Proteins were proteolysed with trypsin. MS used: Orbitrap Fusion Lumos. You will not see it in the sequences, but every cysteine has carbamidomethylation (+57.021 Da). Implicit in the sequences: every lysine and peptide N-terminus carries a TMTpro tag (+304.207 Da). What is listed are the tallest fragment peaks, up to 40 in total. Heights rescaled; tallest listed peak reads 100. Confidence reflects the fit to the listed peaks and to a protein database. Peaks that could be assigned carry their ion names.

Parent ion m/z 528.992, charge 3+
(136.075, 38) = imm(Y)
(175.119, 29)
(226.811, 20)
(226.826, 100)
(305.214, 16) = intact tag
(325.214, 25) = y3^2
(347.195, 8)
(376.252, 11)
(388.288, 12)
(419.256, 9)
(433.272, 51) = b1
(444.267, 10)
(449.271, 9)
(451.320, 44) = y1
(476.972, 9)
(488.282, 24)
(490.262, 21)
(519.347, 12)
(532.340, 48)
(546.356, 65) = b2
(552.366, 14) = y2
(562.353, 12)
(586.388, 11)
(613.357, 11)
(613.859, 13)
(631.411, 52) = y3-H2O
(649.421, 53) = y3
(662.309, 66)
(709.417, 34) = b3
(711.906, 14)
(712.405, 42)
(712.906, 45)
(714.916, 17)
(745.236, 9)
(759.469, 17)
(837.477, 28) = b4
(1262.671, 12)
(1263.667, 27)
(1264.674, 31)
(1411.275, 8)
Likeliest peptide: QIYQVPTK
ID confidence: confident
Formula: C61[13C]14H123N13[15N]4O19; Calculated monoisotopic mass: 1583.9532 Da; Measured neutral mass: 1583.954 Da; Residues the ladder does not order: none